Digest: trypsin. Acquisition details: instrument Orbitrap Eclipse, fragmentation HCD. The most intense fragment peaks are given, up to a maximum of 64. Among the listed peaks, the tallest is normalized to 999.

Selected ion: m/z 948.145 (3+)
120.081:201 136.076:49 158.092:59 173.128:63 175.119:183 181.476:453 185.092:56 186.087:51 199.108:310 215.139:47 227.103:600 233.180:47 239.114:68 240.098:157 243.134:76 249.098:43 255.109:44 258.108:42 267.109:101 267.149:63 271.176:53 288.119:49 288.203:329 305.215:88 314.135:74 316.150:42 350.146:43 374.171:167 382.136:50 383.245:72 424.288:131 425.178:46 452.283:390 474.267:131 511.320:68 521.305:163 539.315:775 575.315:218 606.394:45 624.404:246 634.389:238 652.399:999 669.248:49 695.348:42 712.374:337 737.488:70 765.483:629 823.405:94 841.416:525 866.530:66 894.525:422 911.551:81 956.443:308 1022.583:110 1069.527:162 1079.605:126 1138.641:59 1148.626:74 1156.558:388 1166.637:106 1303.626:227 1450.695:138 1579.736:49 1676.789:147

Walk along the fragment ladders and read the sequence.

With a charge of 3+, the precursor at m/z 948.145 amounts to 2841.413 Da as a neutral molecule.

y series, C-terminal residue first, counted from water plus a proton (19.018):
y1 175.119: +156.101 = R
y2 288.203: +113.084 = L/I
y 474.267: +186.064 = a mass that would fit W, or A + D, or E + G
y 575.315: +101.048 = T
y 712.374: +137.059 = H
y 841.416: +129.042 = E
y 956.443: +115.027 = D
y 1069.527: +113.084 = L/I
y 1156.558: +87.031 = S
y 1303.626: +147.068 = F
y 1450.695: +147.069 = F
y 1579.736: +129.041 = E
y 1676.789: +97.053 = P
From the final y ion to the whole peptide (MH+): 1165.63 = a stretch that the mass alone does not identify

b ladder as read from the N-terminus, with a proton (1.007) as the base:
b1 452.283: +451.276 = F with the terminal +304.21
b2 539.315: +87.032 = S
b3 652.399: +113.084 = L/I
b4 765.483: +113.084 = L/I
b5 894.525: +129.042 = E
b6 1022.583: +128.058 = Q
b7 1079.605: +57.022 = G
b8 1166.637: +87.032 = S

What the steps support is [TMTpro]-FSLLEQGSPEFFSLDEHT<gap 186.064>LR; they leave the rest open. Any L could be I.

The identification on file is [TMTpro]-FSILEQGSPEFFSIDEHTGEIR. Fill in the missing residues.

GE weighs 186.064, for the gap of 186.064.
Calculated mass 2841.415 Da; observed 2841.413 Da.

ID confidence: confident
Ion assignments: immonium F at 120.08, y1-NH3 at 158.09, y1 at 175.12, internal SP at 185.09, internal QG at 186.09, internal PE-CO at 199.11, internal LE-CO at 215.14, internal PE at 227.10, internal HT at 239.11, internal EQ-H2O at 240.10, internal LE at 243.13, internal EH-H2O at 249.10, internal EQ at 258.11, internal EH at 267.11, y2-NH3 at 271.18, internal TGE at 288.12, y2 at 288.20, tag ion at 305.22, internal SPE at 314.14, internal SID at 316.15, internal PEF at 374.17, internal DEH at 382.14, a1 at 424.29, internal EHTG at 425.18, b1 at 452.28, y4 at 474.27, a2 at 511.32, b2-H2O at 521.31, b2 at 539.32, y5 at 575.32, a3 at 624.40, b3-H2O at 634.39, b3 at 652.40, y6-NH3 at 695.35, y6 at 712.37, a4 at 737.49, b4 at 765.48, y7-H2O at 823.41, y7 at 841.42, a5 at 866.53, b5 at 894.53, y8 at 956.44, b6 at 1022.58, y9 at 1069.53, b7 at 1079.61, a8 at 1138.64, b8-H2O at 1148.63, y10 at 1156.56, b8 at 1166.64, y11 at 1303.63, y12 at 1450.70, y13 at 1579.74, y14 at 1676.79